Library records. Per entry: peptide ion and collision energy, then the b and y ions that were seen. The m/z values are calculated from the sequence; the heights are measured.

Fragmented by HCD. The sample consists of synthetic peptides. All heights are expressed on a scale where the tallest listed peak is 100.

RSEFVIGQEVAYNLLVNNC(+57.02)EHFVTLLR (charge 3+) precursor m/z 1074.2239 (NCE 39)
175.119: 100% y1, 288.203: 15% y2, 373.183: 15% b3, 395.216: 14% b7^2, 459.246: 11% b8^2, 502.335: 30% y4
523.767: 49% b9^2, 573.301: 31% b10^2, 601.403: 25% y5, 608.820: 18% b11^2, 619.320: 68% b5, 732.404: 85% b6
748.472: 26% y6, 789.425: 27% b7, 885.531: 38% y7, 917.484: 39% b8, 1014.573: 28% y8, 1046.526: 87% b9
1145.595: 36% b10, 1174.604: 15% y9, 1216.623: 53% y20^2, 1216.632: 53% b11, 1288.647: 20% y10, 1379.695: 25% b12
1402.690: 43% y11, 1501.758: 34% y12

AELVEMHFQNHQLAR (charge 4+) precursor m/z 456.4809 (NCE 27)
175.119: 6% y1, 201.087: 58% b2, 246.156: 6% y2, 312.682: 8% y5^2, 314.171: 5% b3, 359.240: 16% y3
369.704: 2% y6^2, 384.200: 8% y9^3, 427.880: 15% y10^3, 433.733: 2% y7^2, 470.895: 18% y11^3, 487.299: 21% y4
503.918: 62% y12^3, 507.267: 28% y8^2, 541.612: 60% y13^3, 542.282: 35% b5, 575.797: 54% y9^2, 584.626: 2% y14^3
624.358: 6% y5, 641.317: 38% y10^2, 705.838: 100% y11^2, 738.401: 10% y6, 755.373: 41% y12^2, 811.915: 1% y13^2
866.459: 11% y7, 1013.528: 13% y8, 1150.586: 1% y9

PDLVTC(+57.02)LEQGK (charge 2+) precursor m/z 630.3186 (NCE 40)
147.113: 34% y1, 204.134: 15% y2, 213.087: 100% b2, 326.171: 48% b3, 332.193: 15% y3, 425.239: 3% b4
461.235: 11% y4, 574.320: 8% y5, 734.350: 7% y6, 799.402: 3% b7, 835.398: 18% y7, 934.466: 8% y8
1047.550: 3% y9

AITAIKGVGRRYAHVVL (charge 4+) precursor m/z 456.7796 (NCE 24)
132.102: 58% y1, 185.128: 12% b2, 231.170: 9% y2, 286.176: 3% b3, 452.274: 4% y12^3, 489.968: 4% y13^3
498.960: 21% b14^3, 513.647: 8% y14^3, 531.983: 44% b15^3, 538.335: 3% y5, 547.330: 100% y15^3, 565.006: 33% b16^3
585.025: 8% y16^3, 585.349: 12% y10^2, 677.907: 4% y12^2, 701.398: 4% y6, 734.449: 6% y13^2, 747.936: 15% b14^2
797.470: 10% b15^2

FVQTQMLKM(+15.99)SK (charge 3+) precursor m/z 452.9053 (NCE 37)
147.113: 100% y1, 234.145: 31% y2, 247.144: 20% b2, 255.141: 3% y4^2, 311.683: 3% y5^2, 377.204: 3% y6^2
381.180: 53% y3, 476.250: 6% b4, 491.757: 30% y8^2, 509.275: 39% y4, 555.786: 4% y9^2, 605.320: 2% y10^2
622.359: 32% y5, 753.400: 25% y6, 881.458: 6% y7, 982.506: 8% y8

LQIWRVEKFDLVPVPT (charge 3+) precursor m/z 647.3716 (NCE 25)
120.066: 2% y1, 217.118: 100% y2, 242.150: 8% b2, 355.234: 2% b3, 413.239: 3% y4, 600.848: 1% b9^2
658.362: 1% b10^2, 697.414: 1% b5, 700.401: 1% y12^2, 714.904: 2% b11^2, 764.438: 18% b12^2, 796.483: 2% b6
812.964: 20% b13^2, 849.983: 1% y14^2, 862.498: 78% b14^2, 925.525: 6% b7, 1053.620: 1% b8, 1527.868: 1% b12

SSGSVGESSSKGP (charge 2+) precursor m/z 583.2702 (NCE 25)
116.071: 14% y1, 173.092: 29% y2, 175.071: 11% b2, 232.093: 3% b3, 301.187: 6% y3, 319.125: 19% b4
388.219: 6% y4, 418.193: 20% b5, 424.211: 4% y9^2, 467.727: 3% y10^2, 475.251: 8% y5, 496.238: 15% y11^2
497.228: 1% b11^2, 525.739: 6% b12^2, 539.754: 6% y12^2, 562.283: 27% y6, 604.257: 7% b7, 691.326: 14% y7
748.347: 100% y8, 778.321: 2% b9, 847.416: 23% y9, 865.353: 2% b10, 934.448: 6% y10, 991.469: 16% y11
993.448: 17% b11, 1050.470: 17% b12

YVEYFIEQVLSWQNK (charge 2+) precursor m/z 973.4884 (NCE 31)
147.113: 7% y1, 261.156: 45% y2, 263.139: 85% b2, 389.214: 29% y3, 392.182: 88% b3, 555.245: 22% b4
575.294: 42% y4, 662.326: 100% y5, 702.313: 16% b5, 775.410: 60% y6, 815.397: 8% b6, 874.478: 27% y7
944.440: 6% b7, 1002.537: 25% y8, 1072.499: 6% b8, 1131.579: 57% y9, 1171.567: 6% b9, 1244.663: 38% y10
1391.732: 25% y11, 1554.795: 13% y12, 1683.838: 8% y13